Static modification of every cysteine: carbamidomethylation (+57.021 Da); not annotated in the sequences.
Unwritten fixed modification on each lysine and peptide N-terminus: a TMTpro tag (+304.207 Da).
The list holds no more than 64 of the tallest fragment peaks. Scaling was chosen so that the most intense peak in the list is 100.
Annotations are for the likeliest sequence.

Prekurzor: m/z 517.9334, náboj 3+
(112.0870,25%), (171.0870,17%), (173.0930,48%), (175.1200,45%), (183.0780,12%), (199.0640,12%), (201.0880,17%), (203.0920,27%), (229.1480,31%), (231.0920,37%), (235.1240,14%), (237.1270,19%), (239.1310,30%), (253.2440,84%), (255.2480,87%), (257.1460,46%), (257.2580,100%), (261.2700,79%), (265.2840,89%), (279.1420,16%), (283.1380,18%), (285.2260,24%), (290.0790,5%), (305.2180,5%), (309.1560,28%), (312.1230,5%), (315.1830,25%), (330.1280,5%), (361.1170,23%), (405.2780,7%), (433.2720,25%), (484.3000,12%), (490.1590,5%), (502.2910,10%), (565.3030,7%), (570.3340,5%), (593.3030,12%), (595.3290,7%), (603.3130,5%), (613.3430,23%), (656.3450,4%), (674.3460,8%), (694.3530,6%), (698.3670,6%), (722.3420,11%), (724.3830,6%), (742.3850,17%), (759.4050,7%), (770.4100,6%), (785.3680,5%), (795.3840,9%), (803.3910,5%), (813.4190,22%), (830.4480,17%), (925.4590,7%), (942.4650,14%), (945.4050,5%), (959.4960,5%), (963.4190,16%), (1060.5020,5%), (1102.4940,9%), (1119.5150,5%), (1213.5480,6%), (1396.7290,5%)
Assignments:
| m/z | ion |
|---|---|
| 175.1200 | y(1) |
| 759.4050 | y(6) |
| 830.4480 | y(7) |
| 959.4960 | y(8) |
| 1119.5150 | y(9) |
| 433.2720 | b(1) |
| 593.3030 | b(2) |
| 722.3420 | b(3) |
| 484.3000 | y(4)-NH3 |
| 613.3430 | y(5)-NH3 |
| 742.3850 | y(6)-NH3 |
| 813.4190 | y(7)-NH3 |
| 942.4650 | y(8)-NH3 |
| 1102.4940 | y(9)-NH3 |
| 405.2780 | a(1) |
| 565.3030 | a(2) |
| 694.3530 | a(3) |
| 112.0870 | immonium R-NH3 |
Shortlist:
  QCEAEEAVRR (99%)
Modifications: only the fixed ones; Theoretical neutral mass: 1550.7796 Da; Matched intensity: 21%; Cleavages seen: 5 of 9; Residues the ladder does not order: E5-R9

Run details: The sample comes from Cricetulus griseus. Sample details: run type: fraction series; strain: CHO-K1 GS; material: cells; extract: tryptic peptides, high pH reversed-phase fraction; fraction: fraction 1. The digest was prepared with trypsin. Data acquired on timsTOF Pro.